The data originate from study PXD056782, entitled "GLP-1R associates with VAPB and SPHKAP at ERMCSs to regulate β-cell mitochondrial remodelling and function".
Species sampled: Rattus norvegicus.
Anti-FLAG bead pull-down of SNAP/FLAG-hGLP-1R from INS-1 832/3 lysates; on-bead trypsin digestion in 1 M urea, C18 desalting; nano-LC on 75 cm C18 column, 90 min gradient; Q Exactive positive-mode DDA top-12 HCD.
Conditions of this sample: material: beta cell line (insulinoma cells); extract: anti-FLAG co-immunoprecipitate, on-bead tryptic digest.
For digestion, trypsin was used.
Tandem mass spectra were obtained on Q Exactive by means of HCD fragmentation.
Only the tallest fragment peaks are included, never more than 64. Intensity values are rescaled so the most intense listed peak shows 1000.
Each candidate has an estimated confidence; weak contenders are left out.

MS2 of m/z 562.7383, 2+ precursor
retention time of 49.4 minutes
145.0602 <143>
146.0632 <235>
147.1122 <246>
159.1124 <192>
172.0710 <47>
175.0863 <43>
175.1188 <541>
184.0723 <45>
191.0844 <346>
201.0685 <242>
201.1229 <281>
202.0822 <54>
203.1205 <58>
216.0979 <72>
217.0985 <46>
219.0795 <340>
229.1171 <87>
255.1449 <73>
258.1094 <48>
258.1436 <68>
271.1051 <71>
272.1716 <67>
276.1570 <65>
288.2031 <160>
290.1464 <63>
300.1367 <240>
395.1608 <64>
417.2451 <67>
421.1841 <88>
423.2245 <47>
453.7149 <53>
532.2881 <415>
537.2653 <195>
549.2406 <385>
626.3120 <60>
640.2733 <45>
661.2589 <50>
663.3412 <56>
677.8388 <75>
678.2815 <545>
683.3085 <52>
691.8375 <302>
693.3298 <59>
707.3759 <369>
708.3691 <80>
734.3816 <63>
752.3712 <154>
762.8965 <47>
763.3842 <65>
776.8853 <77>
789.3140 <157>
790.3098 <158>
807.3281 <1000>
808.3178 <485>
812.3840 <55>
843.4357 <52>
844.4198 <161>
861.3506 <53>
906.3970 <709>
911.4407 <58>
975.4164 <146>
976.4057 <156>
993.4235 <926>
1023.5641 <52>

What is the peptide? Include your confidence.
MSVEEQMDR, probability 0.99

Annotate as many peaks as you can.
y1 at 175.1188 | y2 at 290.1464 | y3 at 421.1841 | y4 at 549.2406 | y5 at 678.2815 | y6 at 807.3281 | y7 at 906.3970 | y8 at 993.4235 | b2 at 219.0795 | y5-NH3 at 661.2589 | y6-H2O at 789.3140 | y6-NH3 at 790.3098 | y6-H2O²⁺ at 395.1608 | y8-H2O at 975.4164 | y8-NH3 at 976.4057 | b2-H2O at 201.0685 | b3-H2O at 300.1367 | a2 at 191.0844 | internal VE-CO at 201.1229 | internal VE at 229.1171 | internal EQ at 258.1094

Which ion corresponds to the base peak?
m/z 807.3281 is identified as y6, representing the last 6 residues (EEQMDR), charge 1+.

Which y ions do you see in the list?
y1, y2, y3, y4, y5, y6, y7 and y8.

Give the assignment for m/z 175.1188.
The m/z 175.1188 peak is y1, meaning the last residue (R), charge 1+.